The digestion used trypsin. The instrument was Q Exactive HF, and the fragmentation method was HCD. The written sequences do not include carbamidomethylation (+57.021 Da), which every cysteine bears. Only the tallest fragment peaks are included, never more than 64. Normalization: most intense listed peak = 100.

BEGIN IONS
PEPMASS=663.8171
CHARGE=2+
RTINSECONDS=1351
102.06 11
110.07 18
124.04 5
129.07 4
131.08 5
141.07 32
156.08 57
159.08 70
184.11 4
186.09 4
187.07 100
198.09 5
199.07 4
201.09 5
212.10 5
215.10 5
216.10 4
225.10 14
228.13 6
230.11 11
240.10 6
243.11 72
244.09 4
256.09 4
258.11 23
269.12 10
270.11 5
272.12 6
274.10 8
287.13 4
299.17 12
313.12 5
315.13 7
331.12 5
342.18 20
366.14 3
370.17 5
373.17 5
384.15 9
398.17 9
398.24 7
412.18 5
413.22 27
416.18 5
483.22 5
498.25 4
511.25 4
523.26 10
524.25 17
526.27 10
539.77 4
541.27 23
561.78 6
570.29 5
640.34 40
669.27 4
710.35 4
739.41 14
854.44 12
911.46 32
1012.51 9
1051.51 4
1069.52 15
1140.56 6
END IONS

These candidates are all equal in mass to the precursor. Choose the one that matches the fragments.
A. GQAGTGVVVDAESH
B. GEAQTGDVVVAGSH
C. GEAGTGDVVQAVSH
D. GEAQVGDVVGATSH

Result: C, GEAGTGDVVQAVSH.

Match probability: 99%
Peaks accounted for: imm E at 102.06, imm H at 110.07, internal AG at 129.07, y1 at 156.08, a2 at 159.08, b2 at 187.07, internal GTG-18 at 198.09, internal EA at 201.09, internal DV at 215.10, internal GTG at 216.10, y2-18 at 225.10, internal VQ at 228.13, a3 at 230.11, b3-18 at 240.10, y2 at 243.11, internal TGD-18 at 256.09, b3 at 258.11, internal GDV at 272.12, internal TGD at 274.10, a4 at 287.13, internal VQA at 299.17, b4 at 315.13, internal GTGD at 331.12, y3 at 342.18, internal TGDV at 373.17, b5-18 at 398.17, internal VVQA at 398.24, y4 at 413.22, b5 at 416.18, y5-18 at 523.26, y5-17 at 524.25, y11-18^2+ at 526.27, y5 at 541.27, y12-18^2+ at 561.78, y6 at 640.34, y7 at 739.41, y8 at 854.44, y9 at 911.46, y10 at 1012.51, y11-18 at 1051.51, y11 at 1069.52, y12 at 1140.56